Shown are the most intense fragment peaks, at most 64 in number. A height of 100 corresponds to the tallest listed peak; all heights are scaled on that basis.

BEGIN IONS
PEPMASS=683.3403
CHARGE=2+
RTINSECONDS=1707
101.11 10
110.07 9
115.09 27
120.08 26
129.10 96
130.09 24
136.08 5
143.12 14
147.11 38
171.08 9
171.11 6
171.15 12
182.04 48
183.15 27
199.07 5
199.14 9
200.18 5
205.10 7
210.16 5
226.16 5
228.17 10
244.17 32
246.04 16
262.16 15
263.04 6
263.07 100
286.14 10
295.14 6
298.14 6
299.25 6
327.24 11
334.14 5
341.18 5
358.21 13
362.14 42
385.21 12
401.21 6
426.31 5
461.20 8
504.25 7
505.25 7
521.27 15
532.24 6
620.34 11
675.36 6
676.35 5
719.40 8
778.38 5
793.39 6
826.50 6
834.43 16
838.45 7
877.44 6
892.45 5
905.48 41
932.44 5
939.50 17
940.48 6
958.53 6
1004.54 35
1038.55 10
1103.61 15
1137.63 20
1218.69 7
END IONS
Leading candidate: DM(ox)VVADVVYNPK [0.99]
Mods: oxidation on M2
Formula: C60H96N14O20S
Cleavages seen: 10 of 11
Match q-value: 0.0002
Precursor neutral mass: 1364.666 Da
Stretches of unproven order: D1-M2
Explained peaks: 101.11 (K immonium); 129.10 (y1-18); 130.09 (y1-17); 136.08 (Y immonium); 143.12 (internal-VA-28); 147.11 (y1); 171.11 (internal-VA); 171.15 (internal-VV-28); 199.07 (b2-64); 199.14 (internal-VV); 226.16 (y2-18); 244.17 (y2); 263.07 (b2); 286.14 (internal-VAD); 298.14 (b3-64); 334.14 (a3); 341.18 (y3-17); 358.21 (y3); 362.14 (b3); 385.21 (internal-VVAD); 461.20 (b4); 504.25 (y4-17); 521.27 (y4); 532.24 (b5); 620.34 (y5); 719.40 (y6); 834.43 (y7); 905.48 (y8); 1004.54 (y9); 1103.61 (y10)

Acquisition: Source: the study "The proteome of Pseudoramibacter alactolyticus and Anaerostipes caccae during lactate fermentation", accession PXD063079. Species listed for the study: Anaerostipes caccae and Pseudoramibacter alactolyticus. Sample conditions: material: cells; time: mid-exponential phase. The protease used was trypsin. Instrument and fragmentation method: Q Exactive, HCD.